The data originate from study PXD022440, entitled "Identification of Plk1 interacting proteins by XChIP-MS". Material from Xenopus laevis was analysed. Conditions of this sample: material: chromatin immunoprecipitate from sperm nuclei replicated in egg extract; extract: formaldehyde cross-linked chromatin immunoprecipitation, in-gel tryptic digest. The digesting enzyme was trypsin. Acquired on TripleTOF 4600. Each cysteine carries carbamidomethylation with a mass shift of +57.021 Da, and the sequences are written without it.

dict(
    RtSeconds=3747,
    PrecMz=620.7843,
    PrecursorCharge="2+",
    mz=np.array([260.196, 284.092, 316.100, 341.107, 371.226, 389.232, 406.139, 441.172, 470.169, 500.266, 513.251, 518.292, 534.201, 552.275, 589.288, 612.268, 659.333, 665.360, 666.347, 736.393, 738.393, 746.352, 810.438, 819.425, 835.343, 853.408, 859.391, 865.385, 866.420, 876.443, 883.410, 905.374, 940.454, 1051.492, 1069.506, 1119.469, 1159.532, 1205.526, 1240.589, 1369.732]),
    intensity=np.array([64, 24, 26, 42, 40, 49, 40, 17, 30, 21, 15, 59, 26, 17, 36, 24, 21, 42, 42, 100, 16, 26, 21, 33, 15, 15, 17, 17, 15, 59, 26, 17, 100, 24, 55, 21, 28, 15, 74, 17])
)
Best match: GNEGM[+15.9949]AFEELK (prob. 0.99)
PTMs: oxidation on M5
Molecular formula: C52H81N13O20S
Monoisotopic mass: 1239.5442 Da
Explained intensity: 51%
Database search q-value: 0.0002
Order not fixed by the main ion series: G1-N2, L10-K11
Assigned peaks: 260.196: y2, 284.092: b3-17, 341.107: b4-17, 371.226: y3-18, 389.232: y3, 500.266: y4-18, 518.292: y4, 612.268: precursor-17^2+, 665.360: y5, 736.393: y6, 866.420: y7-17, 883.410: y7, 940.454: y8, 1051.492: y9-18, 1069.506: y9